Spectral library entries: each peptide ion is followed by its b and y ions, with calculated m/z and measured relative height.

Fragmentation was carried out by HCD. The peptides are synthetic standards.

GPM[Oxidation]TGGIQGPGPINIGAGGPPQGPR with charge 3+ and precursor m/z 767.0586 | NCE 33
```text
1) 155.0815,6 b2
2) 175.1190,12 y1
3) 272.1717,3 y2
4) 326.1823,11 y6²⁺
5) 329.1932,5 y3
6) 554.3045,10 y5
7) 651.3573,22 y6
8) 708.3787,16 y7
9) 765.4002,34 y8
10) 771.4128,4 y17²⁺
11) 836.4373,22 y9
12) 893.4588,100 y10
13) 1006.5428,19 y11
14) 1120.5858,27 y12
15) 1121.5735,12 y24²⁺
16) 1330.7227,4 y14
```

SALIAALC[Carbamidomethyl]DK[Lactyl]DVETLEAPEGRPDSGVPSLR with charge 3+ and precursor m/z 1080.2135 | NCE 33
```text
1) 159.0764,22 b2
2) 175.1190,65 y1
3) 272.1605,100 b3
4) 288.2030,13 y2
5) 385.2445,13 b4
6) 456.2816,14 b5
7) 527.3188,28 b6
8) 683.8573,41 y13²⁺
9) 715.4097,55 y7
10) 719.3759,57 y14²⁺
11) 783.8972,22 y15²⁺
12) 840.4392,13 y16²⁺
13) 890.9630,34 y17²⁺
14) 927.4894,10 y9
15) 955.4843,34 y18²⁺
16) 1005.0186,58 y19²⁺
17) 1062.5320,60 y20²⁺
18) 1140.6119,17 y11
19) 1162.5901,55 y21²⁺
20) 1220.1035,35 y22²⁺
21) 1437.7445,15 y14
```

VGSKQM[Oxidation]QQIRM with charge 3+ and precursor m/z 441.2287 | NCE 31
```text
1) 150.0583,6 y1
2) 157.0972,9 b2
3) 306.1594,16 y2
4) 419.2435,13 y3
5) 475.7310,2 y7²⁺
6) 500.2827,2 b5
7) 539.7784,16 y8²⁺
8) 547.3021,14 y4
9) 583.2944,22 y9²⁺
10) 611.8052,100 y10²⁺
11) 675.3607,12 y5
12) 822.3961,10 y6
13) 950.4547,14 y7
14) 1078.5496,2 y8
```

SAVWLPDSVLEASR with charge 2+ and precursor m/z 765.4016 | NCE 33
```text
1) 159.0764,16 b2
2) 175.1190,44 y1
3) 258.1448,68 b3
4) 333.1881,19 y3
5) 444.2242,33 b4
6) 557.3082,18 b5
7) 575.3148,10 y5
8) 761.4152,31 y7
9) 876.4421,17 y8
10) 973.4949,100 y9
```

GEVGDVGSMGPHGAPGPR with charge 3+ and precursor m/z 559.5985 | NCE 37
```text
1) 175.1190,12 y1
2) 187.0713,100 b2
3) 272.1717,5 y2
4) 286.1397,15 b3
5) 329.1932,7 y3
6) 346.1854,29 y7²⁺
7) 394.7117,28 y8²⁺
8) 423.2225,35 y9²⁺
9) 426.2459,73 y4
10) 488.7427,35 y10²⁺
11) 497.2831,18 y5
12) 532.2587,31 y11²⁺
13) 554.3045,91 y6
14) 560.7695,95 y12²⁺
15) 610.3036,49 y13²⁺
16) 667.8171,16 y14²⁺
17) 691.3634,20 y7
18) 696.3279,51 y15²⁺
19) 745.8621,6 y16²⁺
20) 788.4162,64 y8
21) 845.4377,99 y9
22) 976.4781,28 y10
23) 1063.5101,20 y11
24) 1120.5316,49 y12
```